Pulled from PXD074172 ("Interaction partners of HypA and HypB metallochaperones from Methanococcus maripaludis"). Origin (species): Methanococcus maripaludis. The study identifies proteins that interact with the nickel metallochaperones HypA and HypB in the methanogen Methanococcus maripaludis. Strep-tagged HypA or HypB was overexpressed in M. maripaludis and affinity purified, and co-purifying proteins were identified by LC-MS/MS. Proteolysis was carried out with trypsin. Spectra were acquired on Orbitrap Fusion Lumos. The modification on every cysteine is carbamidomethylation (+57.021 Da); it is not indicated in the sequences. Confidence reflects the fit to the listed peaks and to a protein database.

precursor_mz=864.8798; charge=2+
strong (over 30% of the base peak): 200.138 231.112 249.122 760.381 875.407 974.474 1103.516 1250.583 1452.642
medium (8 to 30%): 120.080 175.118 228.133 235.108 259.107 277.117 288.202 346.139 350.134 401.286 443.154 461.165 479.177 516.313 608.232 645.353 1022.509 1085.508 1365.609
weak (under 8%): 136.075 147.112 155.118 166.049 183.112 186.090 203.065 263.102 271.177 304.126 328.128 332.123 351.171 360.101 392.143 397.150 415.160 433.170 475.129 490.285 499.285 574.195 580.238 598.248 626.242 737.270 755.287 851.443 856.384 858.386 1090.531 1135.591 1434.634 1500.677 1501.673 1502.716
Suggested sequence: EFSDFEVDDEDILR
ID confidence: secure
Modifications: none
Chemical formula: C75H109N17O30
Calculated monoisotopic mass: 1727.7526 Da
Backbone bonds with an ion: 12 of 13
Organism: Methanococcus maripaludis
Residues whose order the peaks leave open: E1-F2
Peak identities: 120.080 (F immonium), 175.118 (y1), 203.065 (SD internal), 235.108 (FS internal), 249.122 (a2), 259.107 (b2-H2O), 263.102 (DF internal), 271.177 (y2-NH3), 277.117 (b2), 288.202 (y2), 332.123 (FSD-H2O internal), 346.139 (b3-H2O), 350.134 (FSD internal), 360.101 (DDE internal), 392.143 (DFE internal), 401.286 (y3), 461.165 (b4-H2O), 475.129 (DDED internal), 479.177 (b4), 499.285 (y4-NH3), 516.313 (y4), 598.248 (a5), 608.232 (b5-H2O), 626.242 (b5), 645.353 (y5), 737.270 (b6-H2O), 755.287 (b6), 760.381 (y6), 858.386 (y7-NH3), 875.407 (y7), 974.474 (y8), 1085.508 (y9-H2O), 1103.516 (y9), 1250.583 (y10), 1365.609 (y11), 1434.634 (y12-H2O), 1452.642 (y12)